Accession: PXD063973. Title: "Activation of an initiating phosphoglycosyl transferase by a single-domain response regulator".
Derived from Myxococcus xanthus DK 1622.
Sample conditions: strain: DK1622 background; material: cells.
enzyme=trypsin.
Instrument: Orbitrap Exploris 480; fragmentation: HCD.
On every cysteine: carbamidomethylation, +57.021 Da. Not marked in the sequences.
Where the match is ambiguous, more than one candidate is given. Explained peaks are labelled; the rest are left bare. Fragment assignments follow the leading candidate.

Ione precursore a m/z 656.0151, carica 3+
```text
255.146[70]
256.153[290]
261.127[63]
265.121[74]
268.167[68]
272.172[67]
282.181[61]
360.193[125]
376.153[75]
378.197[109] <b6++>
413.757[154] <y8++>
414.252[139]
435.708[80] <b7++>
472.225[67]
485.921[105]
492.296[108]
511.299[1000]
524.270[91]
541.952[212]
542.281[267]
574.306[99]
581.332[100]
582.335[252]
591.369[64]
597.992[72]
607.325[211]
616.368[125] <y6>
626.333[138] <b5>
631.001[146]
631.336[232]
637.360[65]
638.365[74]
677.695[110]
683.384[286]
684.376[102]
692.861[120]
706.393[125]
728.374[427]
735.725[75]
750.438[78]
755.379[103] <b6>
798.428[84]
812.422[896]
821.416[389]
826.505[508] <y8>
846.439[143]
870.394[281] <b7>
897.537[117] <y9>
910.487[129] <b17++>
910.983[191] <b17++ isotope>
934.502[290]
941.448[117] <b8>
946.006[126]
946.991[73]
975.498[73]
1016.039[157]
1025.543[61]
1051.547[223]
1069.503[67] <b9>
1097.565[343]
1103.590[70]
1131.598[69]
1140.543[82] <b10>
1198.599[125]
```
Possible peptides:
1) HLFDLEDAQAPIAALDVK (0.90)
Molecular formula: C89H140N22O28 | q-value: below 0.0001 | Protein match: Serine/threonine protein kinase (MXAN_4479, Q1D3X5) | Taxon: Myxococcus xanthus | Observed mass: 1965.023 Da | Order not shown by the fragments: H1-L5, P11-I12, A13-V17
Probable second peptide in the scan: RGQGPETTIVHHAAPAPVAASVGVEYTAPAAPR (5+), giving y2 272.172, y5 511.299, y6 582.335, y7 683.384, y9 975.498